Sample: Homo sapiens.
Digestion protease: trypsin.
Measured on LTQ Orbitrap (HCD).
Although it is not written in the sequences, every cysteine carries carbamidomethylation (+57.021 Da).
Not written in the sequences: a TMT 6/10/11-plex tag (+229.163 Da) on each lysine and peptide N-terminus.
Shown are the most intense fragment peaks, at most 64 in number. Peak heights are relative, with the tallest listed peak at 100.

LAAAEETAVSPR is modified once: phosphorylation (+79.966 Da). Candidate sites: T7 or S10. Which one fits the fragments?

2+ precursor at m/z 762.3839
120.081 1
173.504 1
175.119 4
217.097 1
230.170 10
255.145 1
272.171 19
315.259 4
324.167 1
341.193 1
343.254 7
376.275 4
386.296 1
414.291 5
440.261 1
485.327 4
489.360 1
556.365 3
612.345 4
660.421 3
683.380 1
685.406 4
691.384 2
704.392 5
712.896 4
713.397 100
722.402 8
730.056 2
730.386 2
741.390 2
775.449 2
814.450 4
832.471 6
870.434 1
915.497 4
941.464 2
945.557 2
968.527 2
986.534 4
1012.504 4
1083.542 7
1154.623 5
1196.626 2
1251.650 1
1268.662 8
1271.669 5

ion(s): b7 at 915.497 and b8 at 986.534 | fits: S10 | does not fit: T7. The site is S10, and the peptide is written LAAAEETAVS(+79.97)PR.

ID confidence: firm
Peak identities: y1 at 175.119; y2 at 272.171; b1 at 343.254; b2 at 414.291; b3 at 485.327; b4 at 556.365; b5 at 685.406; b6 at 814.450; b7 at 915.497; b8 at 986.534; y2-NH3 at 255.145; y3-H3PO4 at 341.193; y4-H3PO4 at 440.261; y6-H3PO4 at 612.345; y7-H3PO4 at 741.390; y8-H3PO4 at 870.434; y9-H3PO4 at 941.464; y10-H3PO4 at 1012.504; y11-H3PO4 at 1083.542; b8-H2O at 968.527; b10-H3PO4 at 1154.623; a1 at 315.259; a2 at 386.296; prec-H3PO4++ at 713.397; cleaved tag at 230.170